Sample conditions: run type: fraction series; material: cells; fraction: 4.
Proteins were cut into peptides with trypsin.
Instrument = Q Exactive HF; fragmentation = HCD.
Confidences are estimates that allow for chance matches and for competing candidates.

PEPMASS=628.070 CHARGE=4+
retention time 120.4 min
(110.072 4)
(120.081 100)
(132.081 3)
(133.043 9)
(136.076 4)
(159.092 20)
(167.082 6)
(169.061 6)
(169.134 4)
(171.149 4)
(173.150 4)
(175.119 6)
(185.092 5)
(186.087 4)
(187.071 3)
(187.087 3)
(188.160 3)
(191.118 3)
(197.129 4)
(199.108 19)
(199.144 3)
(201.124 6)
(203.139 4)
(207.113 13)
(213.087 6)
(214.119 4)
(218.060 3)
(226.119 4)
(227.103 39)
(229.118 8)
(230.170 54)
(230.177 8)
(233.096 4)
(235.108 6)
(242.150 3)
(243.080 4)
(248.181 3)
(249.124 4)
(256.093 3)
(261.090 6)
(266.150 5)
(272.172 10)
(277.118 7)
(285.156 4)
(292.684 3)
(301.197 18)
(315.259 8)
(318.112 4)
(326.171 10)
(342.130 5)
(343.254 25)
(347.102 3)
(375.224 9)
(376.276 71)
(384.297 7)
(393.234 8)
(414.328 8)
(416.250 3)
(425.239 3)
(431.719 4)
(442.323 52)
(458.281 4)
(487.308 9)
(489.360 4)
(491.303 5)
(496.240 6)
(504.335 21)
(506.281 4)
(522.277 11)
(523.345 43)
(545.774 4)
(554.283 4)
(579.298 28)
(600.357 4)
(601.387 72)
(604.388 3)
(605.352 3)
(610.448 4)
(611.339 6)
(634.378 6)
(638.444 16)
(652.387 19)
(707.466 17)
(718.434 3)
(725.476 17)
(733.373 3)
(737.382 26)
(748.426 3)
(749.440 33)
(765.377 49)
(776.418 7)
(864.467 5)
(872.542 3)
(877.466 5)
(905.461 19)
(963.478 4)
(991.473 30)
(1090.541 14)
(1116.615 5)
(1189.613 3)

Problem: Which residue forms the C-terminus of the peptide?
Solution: It is lysine (K).

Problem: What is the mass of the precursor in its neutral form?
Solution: M = (m/z − 1.00728) × 4 = 2508.251 Da.

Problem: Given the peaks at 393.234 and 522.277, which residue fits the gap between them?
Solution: They sit 129.043 apart, and that matches glutamate (E) (residue mass 129.043).

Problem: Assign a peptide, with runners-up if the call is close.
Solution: (tmt)-YEGWPEVVEMEGC(cam)IPQK(tmt)
Match probability: 0.99
Competing matches: -

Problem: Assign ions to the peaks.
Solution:
133.043 C(cam) immonium
136.076 Y immonium
159.092 W immonium
230.170 cleaved tag
292.684 y3-NH3 2+
301.197 y3 2+
318.112 int. MEG
326.171 int. PEV
347.102 int. EGC(cam)
376.276 y1
393.234 b1
425.239 int. PEVV
487.308 y2-NH3
504.335 y2
522.277 b2
554.283 int. PEVVE
579.298 b3
601.387 y3
737.382 a4
765.377 b4
963.478 a6
991.473 b6
1090.541 b7
1189.613 b8

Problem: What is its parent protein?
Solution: Protein FAM3C (FAM3C, Q92520), residues 209 to 225.

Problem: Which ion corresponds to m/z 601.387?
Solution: The ion y3 gives the peak at m/z 601.387; it corresponds to the last 3 residues (PQK), charge 1+.

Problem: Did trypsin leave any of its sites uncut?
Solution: Missed cleavages: none.